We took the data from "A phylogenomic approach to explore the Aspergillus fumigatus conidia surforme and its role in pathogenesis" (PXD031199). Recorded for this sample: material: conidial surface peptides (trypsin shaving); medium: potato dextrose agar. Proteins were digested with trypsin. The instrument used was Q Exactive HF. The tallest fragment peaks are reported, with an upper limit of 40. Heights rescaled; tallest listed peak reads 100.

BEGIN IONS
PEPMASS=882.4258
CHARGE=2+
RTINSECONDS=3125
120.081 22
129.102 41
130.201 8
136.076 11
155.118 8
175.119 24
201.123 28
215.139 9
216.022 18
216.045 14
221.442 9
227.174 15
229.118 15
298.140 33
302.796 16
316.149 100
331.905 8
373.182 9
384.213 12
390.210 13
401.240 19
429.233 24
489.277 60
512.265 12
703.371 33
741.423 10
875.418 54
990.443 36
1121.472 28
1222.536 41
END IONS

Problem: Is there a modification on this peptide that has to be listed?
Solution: Modifications to report: none.

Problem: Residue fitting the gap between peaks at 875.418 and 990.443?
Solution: For a gap of 115.025, the match is aspartate (D), with residue mass 115.027.

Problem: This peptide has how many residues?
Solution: It has 16 residues.

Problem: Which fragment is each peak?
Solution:
| m/z | ion |
|---|---|
| 175.119 | y1 +R |
| 390.210 | y3 +SQ |
| 489.277 | y4 +V |
| 703.371 | y6 +VD |
| 875.418 | y8 +GD |
| 990.443 | y9 +D |
| 1222.536 | y11 +TM |
| 201.123 | b2 +IS |
| 316.149 | b3 +D |
| 429.233 | b4 +L |
| 373.182 | y3-NH3 |
| 298.140 | b3-H2O |
| 401.240 | a4 |
| 215.139 | internal LT |
| 227.174 | internal LL |
| 229.118 | internal DL |

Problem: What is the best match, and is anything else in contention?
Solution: ISDLLTMDGDVDVSQR
Probability correct: 99%

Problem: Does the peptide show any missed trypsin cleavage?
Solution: Missed cleavages: none.

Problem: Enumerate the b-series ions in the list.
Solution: b2, b3 and b4.